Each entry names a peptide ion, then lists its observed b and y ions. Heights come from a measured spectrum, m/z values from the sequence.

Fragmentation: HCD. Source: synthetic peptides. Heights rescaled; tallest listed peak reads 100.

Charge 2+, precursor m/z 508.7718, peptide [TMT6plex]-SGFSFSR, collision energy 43
175.119 100 y1
262.151 13 y2
317.202 17 b1
374.224 28 b2
409.219 7 y3
496.251 8 y4
521.292 48 b3
608.324 63 b4
643.320 3 y5
700.341 10 y6
755.393 10 b5

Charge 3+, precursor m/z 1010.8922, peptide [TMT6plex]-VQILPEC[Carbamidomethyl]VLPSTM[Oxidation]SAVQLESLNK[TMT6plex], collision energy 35
329.239 7 b1
376.276 24 y1
457.297 11 b2
490.319 28 y2
570.381 32 b3
603.403 12 y3
683.465 100 b4
690.435 27 y4
819.477 28 y5
875.466 3 y14²⁺
909.561 13 b6
932.561 24 y6
1060.620 25 y7
1069.591 24 b7
1159.688 16 y8
1168.660 34 b8
1230.725 5 y9
1281.744 60 b9
1317.758 9 y10
1464.793 2 y11
1465.829 3 b11
1749.925 5 y14
1863.010 2 y15

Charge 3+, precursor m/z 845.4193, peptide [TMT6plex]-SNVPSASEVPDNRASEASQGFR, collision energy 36
175.119 15 y1
317.202 7 b1
379.209 4 y3
431.245 23 b2
507.267 2 y4
530.314 43 b3
594.299 4 y5
611.800 100 y11²⁺
665.337 12 y6
669.313 3 y12²⁺
714.398 4 b5
717.840 13 y13²⁺
767.374 27 y14²⁺
785.435 8 b6
791.905 8 b13²⁺
794.379 3 y7
827.423 2 b14²⁺
872.468 5 b7
881.411 5 y8
910.930 3 y17²⁺
935.461 7 b16²⁺
952.448 12 y9
954.446 4 y18²⁺
970.979 2 b17²⁺
1001.510 26 b8
1002.972 44 y19²⁺
1014.495 3 b18²⁺
1052.506 4 y20²⁺
1078.525 4 b19²⁺
1100.578 15 b9
1107.035 5 b20²⁺
1109.528 4 y21²⁺
1180.569 8 b21²⁺
1222.592 5 y11
1312.658 17 b11

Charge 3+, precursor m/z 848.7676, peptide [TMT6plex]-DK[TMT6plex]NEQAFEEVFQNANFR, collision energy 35
175.119 25 y1
322.187 10 y2
345.197 24 b1
351.731 5 b2²⁺
408.753 15 b3²⁺
436.230 9 y3
473.274 55 b4²⁺
507.267 12 y4
537.303 100 b5²⁺
572.822 81 b6²⁺
621.310 24 y5
646.356 39 b7²⁺
710.877 59 b8²⁺
749.369 25 y6
775.399 86 b9²⁺
824.933 25 b10²⁺
896.437 59 y7
898.467 9 b11²⁺
945.541 11 b4
995.506 36 y8
1019.518 2 b13²⁺
1073.599 13 b5
1100.553 8 y16²⁺
1124.548 35 y9
1144.636 8 b6
1185.592 10 b16²⁺
1253.591 33 y10
1291.705 4 b7
1400.659 27 y11
1420.747 4 b8
1471.696 19 y12
1549.790 5 b9
1599.755 8 y13
1648.858 2 b10
1728.798 3 y14
1842.841 3 y15

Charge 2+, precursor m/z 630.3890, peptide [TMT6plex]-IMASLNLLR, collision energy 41
175.119 100 y1
288.203 10 y2
343.254 47 b1
401.287 7 y3
474.295 28 b2
515.330 7 y4
545.332 31 b3
628.414 6 y5
632.364 67 b4
715.446 11 y6
745.448 41 b5
786.483 20 y7
859.491 81 b6
917.524 53 y8
972.575 15 b7

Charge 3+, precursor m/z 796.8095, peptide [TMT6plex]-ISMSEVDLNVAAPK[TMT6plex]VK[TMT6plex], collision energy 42
343.254 76 b1
376.276 68 y1
416.805 3 y3²⁺
430.286 54 b2
465.331 75 y4²⁺
475.344 34 y2
500.850 28 y5²⁺
536.368 14 y6²⁺
561.327 40 b3
585.902 6 y7²⁺
642.924 3 y8²⁺
648.359 33 b4
699.466 5 y9²⁺
777.401 90 b5
832.602 8 y3
876.470 19 b6
929.655 64 y4
991.497 100 b7
1000.692 19 y5
1071.729 15 y6
1104.581 14 b8
1170.797 4 y7
1218.624 19 b9
1284.840 2 y8
1317.692 3 b10
1388.729 2 b11

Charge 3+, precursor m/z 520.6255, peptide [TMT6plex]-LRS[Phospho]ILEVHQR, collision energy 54
175.119 100 y1
220.622 13 y3²⁺
250.181 98 b2²⁺
303.178 37 y2
333.681 12 b3²⁺
343.254 57 b1
440.236 29 y3
499.355 12 b2
539.305 22 y4
668.347 13 y5
781.432 7 y6
894.516 2 y7

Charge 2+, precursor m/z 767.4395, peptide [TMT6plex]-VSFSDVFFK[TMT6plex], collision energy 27
329.239 77 b1
376.276 41 y1
416.271 23 b2
523.344 23 y2
563.339 18 b3
650.371 14 b4
670.413 31 y3
765.398 100 b5
769.481 90 y4
864.466 31 b6
884.508 7 y5
971.540 18 y6
1011.535 16 b7
1118.608 10 y7
1158.603 12 b8
1205.640 49 y8

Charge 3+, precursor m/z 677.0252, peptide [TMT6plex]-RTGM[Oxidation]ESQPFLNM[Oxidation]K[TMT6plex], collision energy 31
319.181 8 y3²⁺
375.723 8 y4²⁺
376.276 33 y1
410.713 17 b5²⁺
454.229 8 b6²⁺
497.783 75 y6²⁺
518.258 100 b7²⁺
523.311 17 y2
566.785 25 b8²⁺
637.354 58 y3
640.319 75 b9²⁺
696.861 42 b10²⁺
750.438 42 y4
753.882 25 b11²⁺
897.507 17 y5
994.559 50 y6
1035.509 50 b7

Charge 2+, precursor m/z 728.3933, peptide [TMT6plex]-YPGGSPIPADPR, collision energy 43
175.119 31 y1
272.172 100 y2
393.234 15 b1
547.308 1 b3
604.329 2 b4
691.361 5 b5
901.498 1 b7